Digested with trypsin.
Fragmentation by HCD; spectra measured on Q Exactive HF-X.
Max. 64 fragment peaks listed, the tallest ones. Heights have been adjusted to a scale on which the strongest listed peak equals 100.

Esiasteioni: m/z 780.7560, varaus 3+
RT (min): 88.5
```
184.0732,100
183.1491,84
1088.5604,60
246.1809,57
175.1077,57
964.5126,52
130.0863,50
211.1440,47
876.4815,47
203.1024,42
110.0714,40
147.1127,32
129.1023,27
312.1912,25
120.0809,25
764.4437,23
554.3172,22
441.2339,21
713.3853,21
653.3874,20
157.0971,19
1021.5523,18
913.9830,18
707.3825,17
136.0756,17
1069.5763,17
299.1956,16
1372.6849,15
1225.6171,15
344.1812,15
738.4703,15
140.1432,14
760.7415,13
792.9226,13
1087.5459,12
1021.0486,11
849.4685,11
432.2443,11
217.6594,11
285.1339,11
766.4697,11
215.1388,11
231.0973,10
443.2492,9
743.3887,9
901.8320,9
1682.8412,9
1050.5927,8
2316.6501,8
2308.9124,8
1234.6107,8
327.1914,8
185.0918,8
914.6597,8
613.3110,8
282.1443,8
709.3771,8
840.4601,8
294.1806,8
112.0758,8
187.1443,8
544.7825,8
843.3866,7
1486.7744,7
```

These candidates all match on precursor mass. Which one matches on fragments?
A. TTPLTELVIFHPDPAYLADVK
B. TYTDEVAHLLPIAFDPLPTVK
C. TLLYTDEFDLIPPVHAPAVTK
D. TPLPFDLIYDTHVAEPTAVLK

Candidate A: TTPLTELVIFHPDPAYLADVK.

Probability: 0.99
Peak identities: 110.07 is imm. H; 120.08 is imm. F; 129.10 is y1-H2O; 130.09 is y1-NH3; 136.08 is imm. Y; 147.11 is y1; 175.11 is a2; 183.15 is internal-PL-CO; 185.09 is b2-H2O; 187.14 is internal-LT-CO; 203.10 is b2; 211.14 is internal-PL; 215.14 is internal-LT; 231.10 is internal-TE; 246.18 is y2; 282.14 is b3-H2O; 285.13 is internal-FH; 294.18 is internal-TPL-H2O; 312.19 is internal-TPL; 344.18 is y3-NH3; 432.24 is y4; 441.23 is internal-PLTE; 443.25 is internal-TELV; 544.78 is y10++; 554.32 is internal-PLTEL; 613.31 is y11++; 653.39 is internal-PLTELV; 713.39 is y19+++; 743.39 is y13++; 792.92 is y14++; 840.46 is y15-H2O++; 849.47 is y15++; 876.48 is y8; 913.98 is y16++; 964.51 is y17++; 1021.05 is y18++; 1021.55 is y18++ iso1; 1069.58 is y19++; 1088.56 is y10; 1225.62 is y11; 1372.68 is y12